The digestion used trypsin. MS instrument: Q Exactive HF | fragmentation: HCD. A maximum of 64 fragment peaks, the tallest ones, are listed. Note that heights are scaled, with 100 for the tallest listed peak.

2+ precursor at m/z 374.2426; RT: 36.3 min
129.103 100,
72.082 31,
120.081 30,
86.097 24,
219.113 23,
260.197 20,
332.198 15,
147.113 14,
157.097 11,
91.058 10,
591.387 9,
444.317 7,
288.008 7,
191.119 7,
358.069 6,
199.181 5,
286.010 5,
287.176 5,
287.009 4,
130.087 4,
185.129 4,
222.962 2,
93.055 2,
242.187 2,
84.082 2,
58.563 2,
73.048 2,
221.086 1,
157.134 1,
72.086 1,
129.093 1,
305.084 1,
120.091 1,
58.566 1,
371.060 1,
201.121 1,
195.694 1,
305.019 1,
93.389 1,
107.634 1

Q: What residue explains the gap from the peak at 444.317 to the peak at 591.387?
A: Taking the difference yields 147.070, in agreement with phenylalanine (F), residue mass 147.068.

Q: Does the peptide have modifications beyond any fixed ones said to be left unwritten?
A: No, nothing to report.

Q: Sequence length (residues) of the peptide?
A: 7 residues.

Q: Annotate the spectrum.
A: y1 = 147.11 | y2 = 260.20 | y4 = 444.32 | y5 = 591.39 | b2 = 157.10 | y1-NH3 = 130.09 | y2-H2O = 242.19 | a2 = 129.10 | int. AI-CO = 157.13 | int. AI = 185.13 | int. FA-CO = 191.12 | int. FA = 219.11 | int. FAI = 332.20 | V immonium = 72.08 | K-NH3 immonium = 84.08 | L/I immonium = 86.10 | F immonium = 120.08

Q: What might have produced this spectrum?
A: GVFAIIK [highly likely, 90%]

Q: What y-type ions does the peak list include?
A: y1, y2, y4 and y5.

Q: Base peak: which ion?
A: It is a2 at m/z 129.103: the first 2 residues (GV), charge 1+, minus CO.